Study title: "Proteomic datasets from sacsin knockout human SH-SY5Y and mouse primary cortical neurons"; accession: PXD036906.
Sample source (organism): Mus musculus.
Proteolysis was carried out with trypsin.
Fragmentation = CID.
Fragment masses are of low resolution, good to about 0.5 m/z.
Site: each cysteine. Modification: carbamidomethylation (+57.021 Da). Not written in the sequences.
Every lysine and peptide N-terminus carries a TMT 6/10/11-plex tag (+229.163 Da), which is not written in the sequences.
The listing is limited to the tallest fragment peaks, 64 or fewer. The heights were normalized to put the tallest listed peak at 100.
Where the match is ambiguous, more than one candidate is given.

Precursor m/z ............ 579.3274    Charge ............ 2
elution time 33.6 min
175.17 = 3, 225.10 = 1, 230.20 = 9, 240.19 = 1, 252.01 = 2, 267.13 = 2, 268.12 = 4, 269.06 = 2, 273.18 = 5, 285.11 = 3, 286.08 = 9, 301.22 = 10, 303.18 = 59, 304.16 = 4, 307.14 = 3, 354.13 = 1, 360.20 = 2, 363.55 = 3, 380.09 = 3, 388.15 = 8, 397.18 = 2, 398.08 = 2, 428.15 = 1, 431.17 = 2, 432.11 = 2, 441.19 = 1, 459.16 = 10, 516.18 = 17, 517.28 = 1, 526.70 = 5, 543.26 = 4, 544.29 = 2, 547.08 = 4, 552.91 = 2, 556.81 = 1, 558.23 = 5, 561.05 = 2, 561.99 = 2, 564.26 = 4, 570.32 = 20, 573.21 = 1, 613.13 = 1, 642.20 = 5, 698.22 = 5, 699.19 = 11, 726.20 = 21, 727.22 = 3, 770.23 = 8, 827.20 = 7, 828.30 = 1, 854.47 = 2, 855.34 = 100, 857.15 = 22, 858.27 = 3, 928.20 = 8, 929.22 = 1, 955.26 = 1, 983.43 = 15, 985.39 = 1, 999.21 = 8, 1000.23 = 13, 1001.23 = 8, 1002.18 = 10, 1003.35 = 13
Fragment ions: y1 at 175.17 | y2 at 303.18 | y5 at 642.20 | y6 at 699.19 | y7 at 770.23 | y8 at 857.15 | b1 at 301.22 | b2 at 388.15 | b3 at 459.16 | b4 at 516.18 | b6 at 726.20 | b7 at 855.34 | b8 at 983.43 | y2-H2O at 285.11 | y2-NH3 at 286.08 | a3 at 431.17 | parent-H2O++ at 570.32 | b4 iso1 at 517.28 | b6 iso1 at 727.22 | y8 iso1 at 858.27
Plausible peptides:
- ASAGPLEQR - 99%
Molecular formula: C46[13C]4H85N14[15N]O16
Mass error: -0.1 ppm
Share of listed intensity explained: 67%
Backbone bonds with an ion: 7 of 8
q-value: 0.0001
Protein match: Serine/threonine-protein kinase LMTK3 (Lmtk3, Q5XJV6)
Protein's organism: Mus musculus
Order taken from the database: P5-L6